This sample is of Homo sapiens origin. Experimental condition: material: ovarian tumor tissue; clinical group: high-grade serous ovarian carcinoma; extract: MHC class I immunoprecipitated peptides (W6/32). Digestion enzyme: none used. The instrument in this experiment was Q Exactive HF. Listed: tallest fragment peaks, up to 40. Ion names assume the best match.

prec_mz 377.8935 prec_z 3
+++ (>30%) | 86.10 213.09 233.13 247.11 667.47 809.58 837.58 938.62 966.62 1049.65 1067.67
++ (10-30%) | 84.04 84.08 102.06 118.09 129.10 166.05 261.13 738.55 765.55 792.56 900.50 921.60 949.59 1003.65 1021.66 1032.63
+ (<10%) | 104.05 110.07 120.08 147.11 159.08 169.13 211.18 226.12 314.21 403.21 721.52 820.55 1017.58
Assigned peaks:
ion	m/z
y1	166.05
b5	667.47
b7	837.58
b8	966.62
b7-NH3	820.55
b8-NH3	949.59
a7	809.58
a8	938.62
imm. E-H2O	84.04
imm. K-NH3	84.08
imm. L/I	86.10
imm. E	102.06
imm. M	104.05
Top hit: RLKLRVAEM[Oxidation], probability 90%
Modified residues: oxidation on M9
Molecular formula: C48H90N16O13S
Cleavages seen: 3 of 8
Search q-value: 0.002
From protein: Plectin (PLEC, Q15149)
Protein positions: 2521-2529
Measured neutral mass: 1130.659 Da
Order not shown by the fragments: R1-R5, V6-A7